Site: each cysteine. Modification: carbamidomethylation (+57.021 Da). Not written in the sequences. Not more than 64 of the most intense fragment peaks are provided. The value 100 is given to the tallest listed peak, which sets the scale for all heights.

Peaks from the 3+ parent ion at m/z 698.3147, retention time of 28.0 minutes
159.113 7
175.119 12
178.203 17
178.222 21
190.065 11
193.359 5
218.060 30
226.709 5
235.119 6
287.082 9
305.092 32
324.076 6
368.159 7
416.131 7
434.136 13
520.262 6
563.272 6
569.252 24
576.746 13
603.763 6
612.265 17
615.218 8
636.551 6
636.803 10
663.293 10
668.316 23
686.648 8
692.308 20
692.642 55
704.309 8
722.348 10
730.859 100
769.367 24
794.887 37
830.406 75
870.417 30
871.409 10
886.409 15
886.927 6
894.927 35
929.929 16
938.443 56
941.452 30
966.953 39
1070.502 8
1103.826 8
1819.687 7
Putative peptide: CGSEAQPRHEATTVSCFR (confident)
Modifications: only the fixed ones | Theoretical neutral mass: 2091.9215 Da | Mass error: +0.4 ppm | Intensity explained: 83% | Bond coverage: 13 of 17 | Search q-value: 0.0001 | Source protein: Hepatocyte growth factor-like protein (MST1, A0A5F7ZVA6) | Residues: 282-299
Peak identities:
175.119: y1
190.065: a2
218.060: b2
287.082: b3-18
305.092: b3
434.136: b4
520.262: internal PRHE
569.252: y4
576.746: b10^2
612.265: b11^2
615.218: b6-18
668.316: y5
692.308: precursor-18^3
692.642: precursor-17^3
704.309: b13-18^2
722.348: y12-17^2
730.859: y12^2
769.367: y6
794.887: y13^2
830.406: y14^2
870.417: y7
886.409: y15-17^2
894.927: y15^2
929.929: y16-17^2
938.443: y16^2
941.452: y8
966.953: y17^2
1070.502: y9

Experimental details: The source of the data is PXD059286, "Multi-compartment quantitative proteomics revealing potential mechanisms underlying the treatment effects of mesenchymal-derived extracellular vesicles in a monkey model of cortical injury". The sample is from Macaca mulatta. The sample: material: depleted plasma; health: cortical injury of primary motor cortex; time: 14 days after injury (before second infusion). The sample was digested using trypsin. Note that the data were acquired on Orbitrap Fusion Lumos with HCD fragmentation.